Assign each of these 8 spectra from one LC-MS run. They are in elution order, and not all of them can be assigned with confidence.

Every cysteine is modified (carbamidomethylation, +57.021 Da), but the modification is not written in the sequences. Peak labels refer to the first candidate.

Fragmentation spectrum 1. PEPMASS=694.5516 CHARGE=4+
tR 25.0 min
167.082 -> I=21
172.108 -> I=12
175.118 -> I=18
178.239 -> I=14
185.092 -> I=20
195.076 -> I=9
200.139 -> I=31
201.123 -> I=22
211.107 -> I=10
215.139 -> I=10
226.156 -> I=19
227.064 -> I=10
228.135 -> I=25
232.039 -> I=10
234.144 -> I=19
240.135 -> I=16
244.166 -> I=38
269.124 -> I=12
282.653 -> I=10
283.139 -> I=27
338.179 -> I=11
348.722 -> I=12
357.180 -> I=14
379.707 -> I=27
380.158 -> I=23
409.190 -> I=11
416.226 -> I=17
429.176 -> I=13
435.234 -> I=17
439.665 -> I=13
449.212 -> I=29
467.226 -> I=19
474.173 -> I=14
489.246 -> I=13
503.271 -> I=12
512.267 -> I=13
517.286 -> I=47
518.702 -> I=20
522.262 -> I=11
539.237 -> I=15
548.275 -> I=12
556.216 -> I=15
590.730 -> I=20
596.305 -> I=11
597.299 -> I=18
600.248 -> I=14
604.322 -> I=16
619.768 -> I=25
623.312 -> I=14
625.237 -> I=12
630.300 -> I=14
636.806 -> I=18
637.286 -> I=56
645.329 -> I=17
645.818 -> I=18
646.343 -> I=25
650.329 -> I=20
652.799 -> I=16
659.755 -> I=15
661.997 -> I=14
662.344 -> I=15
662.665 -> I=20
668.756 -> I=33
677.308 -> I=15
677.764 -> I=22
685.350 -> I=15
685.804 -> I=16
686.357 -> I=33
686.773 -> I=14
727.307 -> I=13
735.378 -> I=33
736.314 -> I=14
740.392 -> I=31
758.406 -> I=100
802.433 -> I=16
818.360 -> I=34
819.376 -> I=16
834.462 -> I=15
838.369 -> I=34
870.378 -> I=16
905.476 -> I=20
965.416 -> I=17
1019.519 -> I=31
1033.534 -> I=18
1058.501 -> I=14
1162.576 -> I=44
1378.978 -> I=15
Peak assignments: y8 (758.406), y8-H2O (740.392), y8++ (379.707), b15-H3PO4++ (677.764), b13-H3PO4++ (590.730), b11-H3PO4++ (518.702), y2 (234.144), y6 (604.322), y14++ (662.344), b16-H3PO4++ (727.307), y11-NH3++ (512.267), b9-H2O++ (439.665)
Assignment: GAHAHS[+79.9663]GPTS[+79.9663]AGSSSVPSPGQPGSPSVSK
Chance of being right: 0.10
Other possibilities: GAHAHS[+79.9663]GPT[+79.9663]SAGSSSVPSPGQPGSPSVSK (0.10); GAHAHSGPTS[+79.9663]AGS[+79.9663]SSVPSPGQPGSPSVSK (0.10); GAHAHSGPTS[+79.9663]AGSSSVPS[+79.9663]PGQPGSPSVSK (0.10)
Observed mass: 2774.177 Da

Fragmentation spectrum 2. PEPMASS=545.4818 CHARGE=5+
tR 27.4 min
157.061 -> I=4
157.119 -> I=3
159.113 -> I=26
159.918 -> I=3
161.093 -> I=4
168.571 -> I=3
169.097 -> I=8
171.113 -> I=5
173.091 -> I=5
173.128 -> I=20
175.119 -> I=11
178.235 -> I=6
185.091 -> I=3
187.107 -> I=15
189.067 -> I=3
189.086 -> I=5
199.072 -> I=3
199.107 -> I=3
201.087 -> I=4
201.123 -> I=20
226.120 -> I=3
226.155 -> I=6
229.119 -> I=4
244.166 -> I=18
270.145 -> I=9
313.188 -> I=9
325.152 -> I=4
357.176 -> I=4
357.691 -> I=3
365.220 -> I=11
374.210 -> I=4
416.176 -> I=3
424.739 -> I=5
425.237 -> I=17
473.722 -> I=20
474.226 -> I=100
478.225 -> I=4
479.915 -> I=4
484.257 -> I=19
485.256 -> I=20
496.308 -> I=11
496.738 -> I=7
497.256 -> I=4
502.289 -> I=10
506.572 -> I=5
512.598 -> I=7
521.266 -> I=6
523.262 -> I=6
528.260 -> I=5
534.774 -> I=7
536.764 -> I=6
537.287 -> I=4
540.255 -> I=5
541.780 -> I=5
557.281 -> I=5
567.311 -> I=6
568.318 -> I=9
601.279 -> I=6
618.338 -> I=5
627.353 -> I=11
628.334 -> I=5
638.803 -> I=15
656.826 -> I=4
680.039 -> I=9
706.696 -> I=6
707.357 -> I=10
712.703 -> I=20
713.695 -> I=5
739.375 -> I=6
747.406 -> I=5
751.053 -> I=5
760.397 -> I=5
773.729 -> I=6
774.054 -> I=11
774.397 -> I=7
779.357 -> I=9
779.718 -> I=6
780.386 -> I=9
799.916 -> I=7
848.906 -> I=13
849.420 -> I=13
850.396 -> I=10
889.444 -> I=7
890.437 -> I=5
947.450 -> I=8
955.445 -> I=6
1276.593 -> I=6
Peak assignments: a2 (173.128), b2 (201.123), y19+++ (712.703), y2 (244.166), y11++ (638.803), y15++ (848.906), y3-H3PO4 (313.188), b3-H2O (270.145), y15-H3PO4++ (799.916), y2-H2O (226.155), y8 (955.445), y11 (1276.593), y21+++ (779.718), y6 (739.375), y8++ (478.225)
Assignment: VTSVSNPTIKPHSVPSHTDLSKS[+79.9663]PK
Chance of being right: 0.85
Other possibilities: VTSVSNPTIKPHSVPSHTDLS[+79.9663]KSPK (0.05)
Theoretical neutral mass: 2722.3691 Da
Precursor mass error: +1.3 ppm
Organism: Mus musculus
Observed mass: 2722.373 Da
Order not fixed by the main ion series: V1-T2, S3-V4, S5-N6, P7-K10, P11-V14, P15-H17, T18-D19, L20-S23, P24-K25

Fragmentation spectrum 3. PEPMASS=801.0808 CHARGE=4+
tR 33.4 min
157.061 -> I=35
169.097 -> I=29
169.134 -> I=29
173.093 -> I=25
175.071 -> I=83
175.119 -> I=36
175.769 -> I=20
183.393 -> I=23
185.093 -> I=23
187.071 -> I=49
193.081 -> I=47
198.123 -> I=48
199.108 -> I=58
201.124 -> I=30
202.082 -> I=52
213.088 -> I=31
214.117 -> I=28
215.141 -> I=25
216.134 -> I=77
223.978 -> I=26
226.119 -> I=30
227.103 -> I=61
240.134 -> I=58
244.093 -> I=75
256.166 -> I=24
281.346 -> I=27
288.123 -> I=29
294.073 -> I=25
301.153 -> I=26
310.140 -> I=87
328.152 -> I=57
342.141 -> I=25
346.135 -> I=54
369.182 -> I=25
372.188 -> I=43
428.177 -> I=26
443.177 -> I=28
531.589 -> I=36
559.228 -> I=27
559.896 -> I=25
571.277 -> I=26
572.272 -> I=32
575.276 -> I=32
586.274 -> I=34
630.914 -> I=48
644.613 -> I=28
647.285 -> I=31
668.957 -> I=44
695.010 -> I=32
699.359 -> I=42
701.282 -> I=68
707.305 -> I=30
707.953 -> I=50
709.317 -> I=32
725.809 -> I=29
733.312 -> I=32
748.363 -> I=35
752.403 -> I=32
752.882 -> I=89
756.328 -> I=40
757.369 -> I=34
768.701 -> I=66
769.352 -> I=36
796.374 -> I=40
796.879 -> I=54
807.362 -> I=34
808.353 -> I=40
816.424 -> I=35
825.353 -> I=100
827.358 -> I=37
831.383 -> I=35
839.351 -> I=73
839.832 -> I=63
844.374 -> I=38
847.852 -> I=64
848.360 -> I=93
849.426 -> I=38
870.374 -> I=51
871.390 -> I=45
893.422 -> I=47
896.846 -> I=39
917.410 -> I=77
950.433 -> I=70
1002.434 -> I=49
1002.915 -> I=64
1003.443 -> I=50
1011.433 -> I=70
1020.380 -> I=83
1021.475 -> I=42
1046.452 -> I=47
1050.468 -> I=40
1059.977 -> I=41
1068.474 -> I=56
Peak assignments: b8-H3PO4 (825.353), b16-H3PO4++ iso1 (848.360), b6++ (310.140), y2-H2O (175.071), b9 (1020.380), b2 (216.134), b19-H3PO4++ (1011.433), b16-H3PO4++ (847.852), b15++ (839.832), b2-NH3 (199.108), internal-PET (328.152), internal-SSGN (346.135), b2-H2O (198.123), y2 (193.081), internal-QKD (372.188), b10-H3PO4 (1050.468), b16++ (896.846), y8-H2O (733.312), b12-H3PO4++ (647.285), internal-VNS (301.153)
Assignment: SKSDNSS[+79.9663]HPQKDDGDNPETIMSSGNVNSSS
Chance of being right: 0.30
Other possibilities: SKSDNS[+79.9663]SHPQKDDGDNPETIMSSGNVNSSS (0.20); SKS[+79.9663]DNSSHPQKDDGDNPETIMSSGNVNSSS (0.20); S[+79.9663]KSDNSSHPQKDDGDNPETIMSSGNVNSSS (0.10)
Observed mass: 3200.294 Da

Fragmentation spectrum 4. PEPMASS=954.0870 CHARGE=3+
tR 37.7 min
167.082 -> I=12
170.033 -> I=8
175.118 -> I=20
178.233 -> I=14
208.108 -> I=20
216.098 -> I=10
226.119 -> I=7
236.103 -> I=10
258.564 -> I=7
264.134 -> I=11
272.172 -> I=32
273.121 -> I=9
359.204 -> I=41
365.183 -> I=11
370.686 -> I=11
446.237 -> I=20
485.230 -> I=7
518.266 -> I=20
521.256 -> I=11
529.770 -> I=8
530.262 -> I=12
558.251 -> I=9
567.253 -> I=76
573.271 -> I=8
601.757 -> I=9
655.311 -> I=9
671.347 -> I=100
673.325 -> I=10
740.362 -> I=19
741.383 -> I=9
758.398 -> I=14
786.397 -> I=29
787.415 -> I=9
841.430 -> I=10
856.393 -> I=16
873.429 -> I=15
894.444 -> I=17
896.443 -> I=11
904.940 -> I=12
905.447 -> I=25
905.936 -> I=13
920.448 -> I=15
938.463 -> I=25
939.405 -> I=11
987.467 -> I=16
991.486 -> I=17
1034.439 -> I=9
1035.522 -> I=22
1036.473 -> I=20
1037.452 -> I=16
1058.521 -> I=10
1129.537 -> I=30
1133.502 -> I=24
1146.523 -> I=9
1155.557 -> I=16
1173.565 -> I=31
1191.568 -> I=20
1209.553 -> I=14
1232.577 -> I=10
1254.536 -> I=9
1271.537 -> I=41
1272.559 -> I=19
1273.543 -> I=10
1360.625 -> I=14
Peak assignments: y6 (671.347), y10++ (567.253), y3 (359.204), y2 (272.172), b7 (786.397), y9-H3PO4 (938.463), y10 (1133.502), y10-H3PO4 (1035.522), y10-H3PO4++ (518.266), y1 (175.118), y4 (446.237), y7-H3PO4 (740.362), b9 (987.467), b8-NH3 (856.393), b8 (873.429), b13 (1360.625), b10-NH3++ (521.256), y8 (939.405), y7-H3PO4++ (370.686), y8-H3PO4 (841.430), b6 (673.325), b12 (1232.577), internal-SQ (216.098), b10 (1058.521), internal-SNA (273.121), y11-H3PO4++ (601.757), b6-H2O (655.311), y10-H2O++ (558.251), b10++ (529.770), b11++ (573.271), internal-PQ (226.119), b9-H2O++ (485.230)
Assignment: KQAEDTISNASSQLSS[+79.9663]PPTS[+79.9663]PQSSPR
Chance of being right: 0.85
Other possibilities: KQAEDTISNASSQLS[+79.9663]SPPTS[+79.9663]PQSSPR (0.15)
Theoretical neutral mass: 2859.2325 Da
Precursor mass error: +2.3 ppm
Organism: Mus musculus
Observed mass: 2859.239 Da
Order not fixed by the main ion series: K1-T6, L14-S16, T19-S20, P21-Q22

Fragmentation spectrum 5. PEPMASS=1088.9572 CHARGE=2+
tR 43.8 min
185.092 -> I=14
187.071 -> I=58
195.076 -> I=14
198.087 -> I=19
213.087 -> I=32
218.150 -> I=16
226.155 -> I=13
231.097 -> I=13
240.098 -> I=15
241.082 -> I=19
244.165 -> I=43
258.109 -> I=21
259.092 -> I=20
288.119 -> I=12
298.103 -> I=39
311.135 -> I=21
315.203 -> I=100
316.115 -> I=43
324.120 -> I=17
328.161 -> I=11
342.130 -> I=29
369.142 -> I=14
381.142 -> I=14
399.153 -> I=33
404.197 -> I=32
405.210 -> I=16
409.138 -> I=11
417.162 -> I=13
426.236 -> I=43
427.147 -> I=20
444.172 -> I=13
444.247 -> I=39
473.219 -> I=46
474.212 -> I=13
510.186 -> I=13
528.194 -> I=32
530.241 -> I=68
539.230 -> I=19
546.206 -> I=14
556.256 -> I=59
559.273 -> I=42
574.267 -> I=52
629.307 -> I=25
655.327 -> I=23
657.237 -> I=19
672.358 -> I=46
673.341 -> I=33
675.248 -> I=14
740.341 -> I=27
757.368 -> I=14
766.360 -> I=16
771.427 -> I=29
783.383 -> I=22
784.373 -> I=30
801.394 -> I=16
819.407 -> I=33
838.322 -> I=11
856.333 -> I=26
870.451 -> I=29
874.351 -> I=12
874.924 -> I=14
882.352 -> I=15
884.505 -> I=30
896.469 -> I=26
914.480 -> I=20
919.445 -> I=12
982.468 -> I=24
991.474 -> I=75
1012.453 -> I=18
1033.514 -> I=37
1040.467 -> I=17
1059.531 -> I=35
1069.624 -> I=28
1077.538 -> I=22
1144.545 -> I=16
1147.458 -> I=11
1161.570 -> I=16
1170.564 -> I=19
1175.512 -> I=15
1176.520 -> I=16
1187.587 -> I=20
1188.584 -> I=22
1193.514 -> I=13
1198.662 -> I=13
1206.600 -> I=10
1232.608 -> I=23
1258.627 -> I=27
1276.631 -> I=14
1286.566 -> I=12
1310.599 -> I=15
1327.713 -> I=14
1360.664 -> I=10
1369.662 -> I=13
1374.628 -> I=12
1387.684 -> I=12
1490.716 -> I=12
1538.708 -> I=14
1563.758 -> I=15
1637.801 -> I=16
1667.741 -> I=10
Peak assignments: y5-H3PO4 (574.267), y4-H3PO4 (473.219), y2 (244.165), internal-EGE (316.115), internal-EGE-H2O (298.103), y6-H3PO4 (673.341), b4-H2O (399.153), b5-H2O (528.194), y3 (404.197), b2-H2O (213.087), b3-H2O (342.130), b8-H2O (856.333), y9-H3PO4 (1077.538), y8-H3PO4 (914.480), b6-H2O (657.237), y8 (1012.453), y9 iso1 (1176.520), y7-H3PO4 (801.394), y9 (1175.512), y7-NH3 (882.352), b5 (546.206), y11-H3PO4 (1276.631), b6 (675.248), b4 (417.162), internal-GEEQ (444.172), y2-H2O (226.155), b2 (231.097), y10-NH3 (1286.566), y11 (1374.628), internal-TEG (288.119), b8 (874.351), b10-H2O (1147.458), internal-QAQ (328.161)
Assignment: ETEGEEQAQYLQVTS[+79.9663]CPK
Chance of being right: 0.98
Theoretical neutral mass: 2175.9031 Da
Precursor mass error: -1.5 ppm
Organism: Mus musculus
Observed mass: 2175.900 Da
Order not fixed by the main ion series: E1-T2, E3-G4, L11-S15, P17-K18

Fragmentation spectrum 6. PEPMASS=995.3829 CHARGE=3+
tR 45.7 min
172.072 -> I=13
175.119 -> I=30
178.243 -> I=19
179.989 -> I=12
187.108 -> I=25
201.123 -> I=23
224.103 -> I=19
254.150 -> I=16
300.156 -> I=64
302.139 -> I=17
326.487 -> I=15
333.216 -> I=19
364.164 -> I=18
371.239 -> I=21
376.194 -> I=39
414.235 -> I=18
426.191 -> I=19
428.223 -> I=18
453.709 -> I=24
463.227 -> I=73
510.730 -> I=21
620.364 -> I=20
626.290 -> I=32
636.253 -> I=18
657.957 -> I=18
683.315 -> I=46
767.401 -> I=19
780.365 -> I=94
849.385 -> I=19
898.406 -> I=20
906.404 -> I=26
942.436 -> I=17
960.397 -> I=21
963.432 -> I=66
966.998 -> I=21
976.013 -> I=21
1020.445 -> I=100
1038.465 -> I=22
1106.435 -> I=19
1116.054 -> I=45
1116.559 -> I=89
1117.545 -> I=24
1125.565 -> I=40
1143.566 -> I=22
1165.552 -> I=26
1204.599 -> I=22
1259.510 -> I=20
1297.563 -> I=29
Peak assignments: y12-H3PO4 (1020.445), y8 (780.365), y5 (463.227), y11-H3PO4 (963.432), y7 (683.315), y4 (376.194), y6 (626.290), y1 (175.119), y15-H3PO4 (1297.563), y10-H3PO4 (906.404), y10-H3PO4++ (453.709), y12-H3PO4++ (510.730), y9-H3PO4 (849.385), b3 (172.072)
Assignment: GGGGYGGSGDGYNGFGNDGGYGGGS[+79.9663]PGYSGGSR
Chance of being right: 0.90
Theoretical neutral mass: 2983.1067 Da
Precursor mass error: +6.8 ppm
Organism: Mus musculus
Observed mass: 2983.127 Da
Order not fixed by the main ion series: G4-S25, G30-S32

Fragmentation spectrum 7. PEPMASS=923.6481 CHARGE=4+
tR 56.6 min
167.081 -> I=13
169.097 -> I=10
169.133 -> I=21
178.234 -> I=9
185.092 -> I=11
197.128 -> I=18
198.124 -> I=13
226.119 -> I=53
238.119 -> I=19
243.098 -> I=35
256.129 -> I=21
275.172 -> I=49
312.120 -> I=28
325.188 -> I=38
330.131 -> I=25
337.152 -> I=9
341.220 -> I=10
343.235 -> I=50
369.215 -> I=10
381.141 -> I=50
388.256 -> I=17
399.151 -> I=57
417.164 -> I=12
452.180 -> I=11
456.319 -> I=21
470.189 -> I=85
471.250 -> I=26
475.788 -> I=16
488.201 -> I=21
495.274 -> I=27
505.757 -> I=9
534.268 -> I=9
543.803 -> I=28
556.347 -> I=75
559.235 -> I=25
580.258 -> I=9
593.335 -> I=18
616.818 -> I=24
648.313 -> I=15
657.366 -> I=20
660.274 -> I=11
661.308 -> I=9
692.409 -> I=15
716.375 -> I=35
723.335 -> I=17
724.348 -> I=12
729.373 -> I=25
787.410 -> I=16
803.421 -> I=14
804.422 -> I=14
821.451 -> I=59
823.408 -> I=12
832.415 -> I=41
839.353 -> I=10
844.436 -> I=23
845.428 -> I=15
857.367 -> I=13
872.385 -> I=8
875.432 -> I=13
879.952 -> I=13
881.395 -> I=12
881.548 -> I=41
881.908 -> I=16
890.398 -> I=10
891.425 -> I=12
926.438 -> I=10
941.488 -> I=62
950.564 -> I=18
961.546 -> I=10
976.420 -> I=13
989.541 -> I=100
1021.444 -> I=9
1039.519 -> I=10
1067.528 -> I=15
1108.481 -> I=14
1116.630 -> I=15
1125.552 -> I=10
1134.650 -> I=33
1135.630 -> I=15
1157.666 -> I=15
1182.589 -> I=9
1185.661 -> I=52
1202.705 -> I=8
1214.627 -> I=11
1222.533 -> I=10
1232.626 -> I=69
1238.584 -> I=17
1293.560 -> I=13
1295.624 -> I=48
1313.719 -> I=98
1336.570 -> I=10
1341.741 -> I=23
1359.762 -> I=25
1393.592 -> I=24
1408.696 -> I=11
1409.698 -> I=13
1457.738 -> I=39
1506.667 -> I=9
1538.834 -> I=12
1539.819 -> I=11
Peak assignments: b5-H2O (470.189), y6 (556.347), y10 (941.488), b4-H2O (399.151), internal-PGA (226.119), y3 (275.172), y16-H3PO4 (1295.624), y20-H3PO4++ (832.415), b2 (243.098), y7 (716.375), b3-H2O (312.120), y10++ (471.250), b3 (330.131), b6 (559.235), y16 (1393.592), y9 (844.436), b5 (488.201), internal-PSA (256.129), internal-PSA-H2O (238.119), y4 (388.256), y15-H3PO4 (1238.584), y8 (787.410), y16-H3PO4++ (648.313), y12-H3PO4 (1067.528), y11 (1108.481), y17-H3PO4 iso1 (1409.698), b9-H3PO4 (857.367), b4 (417.164), y20++ (881.395), y17-H3PO4 (1408.696), b7 (660.274), y13 (1222.533), y15 (1336.570), internal-PSAL (369.215), y17 (1506.667), y11-H3PO4++ (505.757), y12-H3PO4++ (534.268), y20-H2O++ (872.385)
Assignment: [+42.0106]-AESSAATQS[+79.9663]PSVSSSSSGAEPSALGGGGGS[+79.9663]PGACPALGAK
Chance of being right: 0.85
Theoretical neutral mass: 3690.5394 Da
Precursor mass error: +6.5 ppm
Organism: Mus musculus
Observed mass: 3690.563 Da
Order not fixed by the main ion series: A1-E2, Q8-E20, P21-A23, P35-A36, G38-K40

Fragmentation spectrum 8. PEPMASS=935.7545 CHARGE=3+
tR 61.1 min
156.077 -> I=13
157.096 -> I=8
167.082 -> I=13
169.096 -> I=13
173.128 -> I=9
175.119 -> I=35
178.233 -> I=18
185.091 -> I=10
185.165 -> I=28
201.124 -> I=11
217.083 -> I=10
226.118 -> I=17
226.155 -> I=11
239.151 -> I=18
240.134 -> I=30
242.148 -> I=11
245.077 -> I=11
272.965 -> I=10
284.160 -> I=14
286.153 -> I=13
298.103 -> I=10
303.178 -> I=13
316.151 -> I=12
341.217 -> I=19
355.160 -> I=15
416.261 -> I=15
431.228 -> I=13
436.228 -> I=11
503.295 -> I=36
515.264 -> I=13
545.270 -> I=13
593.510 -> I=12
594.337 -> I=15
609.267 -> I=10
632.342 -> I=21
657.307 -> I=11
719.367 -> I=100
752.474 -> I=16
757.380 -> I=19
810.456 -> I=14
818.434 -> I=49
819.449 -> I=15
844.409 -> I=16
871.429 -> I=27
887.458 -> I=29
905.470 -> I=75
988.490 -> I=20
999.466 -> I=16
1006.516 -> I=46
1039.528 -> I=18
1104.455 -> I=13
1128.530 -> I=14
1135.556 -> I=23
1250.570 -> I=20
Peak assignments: y6 (719.367), y8 (905.470), y7 (818.434), y9 (1006.516), y4 (503.295), y1 (175.119), y8-H2O (887.458), a2 (185.165), y10 (1135.556), y5 (632.342), y9-H2O (988.490), y11 (1250.570), b3 (341.217), b7 (752.474), y3 (416.261), internal-PSV (284.160), y2 (303.178), internal-PS-H2O (167.082), y2-NH3 (286.153), internal-PSVF (431.228), internal-VSE (316.151), internal-SL (201.124), internal-DE (245.077), b4-H2O++ (226.155), internal-LQ (242.148), internal-PS (185.091), internal-SE (217.083), internal-SL-CO (173.128), internal-PS-CO (157.096)
Assignment: VLQKPSVFGS[+79.9663]DSDDDETSVSESLQR
Chance of being right: 0.45
Other possibilities: VLQKPSVFGSDS[+79.9663]DDDETSVSESLQR (0.40); VLQKPS[+79.9663]VFGSDSDDDETSVSESLQR (0.15)
Organism: Mus musculus
Observed mass: 2804.242 Da

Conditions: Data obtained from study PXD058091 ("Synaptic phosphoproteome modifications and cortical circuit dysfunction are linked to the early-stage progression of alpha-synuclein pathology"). Source organism: Mus musculus. The sample: strain: C57; material: sensorimotor cortex homogenate; treatment: alpha-synuclein preformed fibrils; time: 3 months post-injection; extract: phosphopeptide enrichment (PolyMAC). Peptides were generated by digestion with trypsin. Instrument: Orbitrap Fusion Lumos (fragmentation by HCD).